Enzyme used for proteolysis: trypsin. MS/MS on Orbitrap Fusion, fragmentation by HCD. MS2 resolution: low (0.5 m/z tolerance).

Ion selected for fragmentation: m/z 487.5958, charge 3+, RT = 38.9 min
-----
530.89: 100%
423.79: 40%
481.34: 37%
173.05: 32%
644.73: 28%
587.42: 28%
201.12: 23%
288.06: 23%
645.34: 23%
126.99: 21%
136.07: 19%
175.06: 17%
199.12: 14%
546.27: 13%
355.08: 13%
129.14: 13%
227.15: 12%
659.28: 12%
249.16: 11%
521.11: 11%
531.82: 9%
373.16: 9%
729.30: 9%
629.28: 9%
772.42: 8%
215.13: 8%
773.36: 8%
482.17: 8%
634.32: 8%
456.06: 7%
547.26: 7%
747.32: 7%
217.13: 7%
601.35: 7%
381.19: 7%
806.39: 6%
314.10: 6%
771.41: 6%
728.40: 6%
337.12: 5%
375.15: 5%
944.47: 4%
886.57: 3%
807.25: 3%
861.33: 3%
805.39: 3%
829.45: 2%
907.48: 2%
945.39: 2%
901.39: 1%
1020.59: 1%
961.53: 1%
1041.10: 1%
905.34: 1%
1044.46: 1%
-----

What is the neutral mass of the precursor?
A neutral mass of 1459.766 Da follows from (m/z − 1.00728) × 3.

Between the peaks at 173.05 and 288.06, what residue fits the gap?
Gap 115.01: aspartate (D), residue mass 115.03.

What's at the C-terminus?
R = arginine.

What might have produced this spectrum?
GDDIVDTVTLTRR (secure)

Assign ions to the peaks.
175.06 = y1; 249.16 = y6+++; 423.79 = y7++; 961.53 = y8; 481.34 = y8++; 530.89 = y9++; 587.42 = y10++; 644.73 = y11++; 173.05 = b2; 288.06 = b3; 201.12 = b4++; 314.10 = y2-NH3; 629.28 = y5-NH3; 728.40 = y6-NH3; 829.45 = y7-NH3; 944.47 = y8-NH3; 373.16 = y6++ or a4; 945.39 = y8-NH3 isotope

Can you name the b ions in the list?
b2, b3 and b4.

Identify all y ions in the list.
y1, y6, y7, y8, y9, y10 and y11.

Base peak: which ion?
Identity of m/z 530.89: y9++ - the last 9 residues (VDTVTLTRR), charge 2+.

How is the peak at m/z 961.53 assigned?
Peak m/z 961.53 -> y8: the last 8 residues (DTVTLTRR), charge 1+.